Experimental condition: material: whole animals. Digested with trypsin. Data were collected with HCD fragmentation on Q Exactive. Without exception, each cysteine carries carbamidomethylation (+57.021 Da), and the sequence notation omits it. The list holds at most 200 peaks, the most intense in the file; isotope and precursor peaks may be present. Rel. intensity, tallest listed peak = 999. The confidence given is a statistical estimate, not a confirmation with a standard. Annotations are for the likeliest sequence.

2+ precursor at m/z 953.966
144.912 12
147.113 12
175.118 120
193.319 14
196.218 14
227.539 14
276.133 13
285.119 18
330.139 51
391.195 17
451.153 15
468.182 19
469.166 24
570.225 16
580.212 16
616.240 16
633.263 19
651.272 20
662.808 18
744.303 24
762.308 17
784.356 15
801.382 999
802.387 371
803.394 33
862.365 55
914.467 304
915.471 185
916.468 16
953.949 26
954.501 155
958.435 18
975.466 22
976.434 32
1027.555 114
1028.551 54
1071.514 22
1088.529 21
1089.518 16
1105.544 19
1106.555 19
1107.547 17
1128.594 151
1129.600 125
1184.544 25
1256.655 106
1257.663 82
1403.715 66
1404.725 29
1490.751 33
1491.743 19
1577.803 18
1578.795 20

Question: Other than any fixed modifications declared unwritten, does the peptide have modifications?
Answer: No, there is none to report.

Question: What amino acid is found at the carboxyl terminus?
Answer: Arginine (R).

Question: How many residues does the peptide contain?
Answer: Residue count: 18.

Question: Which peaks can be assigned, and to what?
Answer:
175.118,y1
391.195,y3
801.382,y7
914.467,y8
1027.555,y9
1128.594,y10
1256.655,y11
1403.715,y12
1490.751,y13
1577.803,y14
330.139,b4
651.272,b7
784.356,y7-NH3
633.263,b7-H2O
762.308,b8-NH3
862.365,b9-H2O
976.434,b10-NH3
1088.529,b11-H2O
1089.518,b11-NH3
276.133,FQ internal
802.387,y7 M+1
803.394,y7 M+2
915.471,y8 M+1
916.468,y8 M+2
1028.551,y9 M+1
1129.600,y10 M+1
1257.663,y11 M+1
1404.725,y12 M+1
1491.743,y13 M+1
1578.795,y14 M+1

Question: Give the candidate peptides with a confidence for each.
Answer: AGNSSSFQTIIPANQTDR
Match confidence: 99%
Lower-ranked matches: nothing close